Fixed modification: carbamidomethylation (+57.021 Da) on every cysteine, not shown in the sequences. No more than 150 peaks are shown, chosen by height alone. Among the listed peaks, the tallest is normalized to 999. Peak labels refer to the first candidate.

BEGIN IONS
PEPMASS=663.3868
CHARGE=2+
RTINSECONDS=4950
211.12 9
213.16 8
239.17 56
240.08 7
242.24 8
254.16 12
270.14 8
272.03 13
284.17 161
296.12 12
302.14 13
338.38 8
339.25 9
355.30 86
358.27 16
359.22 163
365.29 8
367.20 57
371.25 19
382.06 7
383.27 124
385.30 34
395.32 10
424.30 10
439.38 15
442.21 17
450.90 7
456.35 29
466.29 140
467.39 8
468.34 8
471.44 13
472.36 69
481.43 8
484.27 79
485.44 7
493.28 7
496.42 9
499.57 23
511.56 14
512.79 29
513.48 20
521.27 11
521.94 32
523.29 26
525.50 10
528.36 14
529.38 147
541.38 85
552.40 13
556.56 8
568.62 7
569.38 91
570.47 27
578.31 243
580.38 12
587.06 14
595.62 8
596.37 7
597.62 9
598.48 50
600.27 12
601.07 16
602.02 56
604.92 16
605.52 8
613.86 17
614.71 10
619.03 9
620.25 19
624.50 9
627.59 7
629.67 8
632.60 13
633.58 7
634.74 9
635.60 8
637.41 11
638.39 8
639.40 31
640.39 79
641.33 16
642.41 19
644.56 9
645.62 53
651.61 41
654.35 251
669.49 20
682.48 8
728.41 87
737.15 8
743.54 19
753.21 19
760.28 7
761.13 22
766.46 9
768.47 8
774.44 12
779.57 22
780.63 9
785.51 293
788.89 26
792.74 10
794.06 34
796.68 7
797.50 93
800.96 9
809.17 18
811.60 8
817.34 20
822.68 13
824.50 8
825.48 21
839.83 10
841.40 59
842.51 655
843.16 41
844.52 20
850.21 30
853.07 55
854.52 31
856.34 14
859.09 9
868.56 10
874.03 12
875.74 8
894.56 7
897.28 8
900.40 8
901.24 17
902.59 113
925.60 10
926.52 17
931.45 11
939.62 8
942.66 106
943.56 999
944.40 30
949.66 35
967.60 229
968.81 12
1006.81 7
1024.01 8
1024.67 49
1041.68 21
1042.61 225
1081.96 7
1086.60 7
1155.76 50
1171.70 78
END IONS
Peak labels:
359.22,y3
472.36,y4
529.38,y5
728.41,y7
785.51,y8
842.51,y9
943.56,y10
1042.61,y11
521.94,y11^2+
1155.76,y12
578.31,y12^2+
284.17,b3
383.27,b4
484.27,b5
541.38,b6
598.48,b7
797.50,b9
854.52,b10
967.60,b11
1171.70,b13
639.40,y6-H2O
640.39,y6-NH3
825.48,y9-NH3
569.38,y12-H2O^2+
466.29,b5-H2O
523.29,b6-H2O
779.57,b9-H2O
949.66,b11-H2O
355.30,a4
456.35,a5
654.35,precursor-H2O^2+
467.39,b5-H2O 13C
485.44,b5 13C
641.33,y6-NH3 13C
780.63,b9-H2O 13C
944.40,y10 13C
First choice: VALVTGGAQGIGFK[Label:13C(6)15N(2)] [99%]
Molecular formula: C54[13C]6H100N14[15N]2O17
Monoisotopic mass: 1324.7594 Da
Explained intensity: 71%
Bonds covered: 10 of 13
From protein: Diacetyl reductase [(S)-acetoin forming] (butA, P66775)
Protein positions: 6-19
Observed mass: 1324.759 Da
Residues the ladder does not order: V1-A2, A8-Q9, G12-F13

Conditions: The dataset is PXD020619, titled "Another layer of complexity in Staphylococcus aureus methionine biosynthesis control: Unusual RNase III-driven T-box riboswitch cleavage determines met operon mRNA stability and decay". Sample source (organism): Staphylococcus aureus subsp. aureus str. Newman. Proteins were subjected to digestion with trypsin. Peptide fragmentation: CID. Fragment m/z values are accurate only to about 0.5.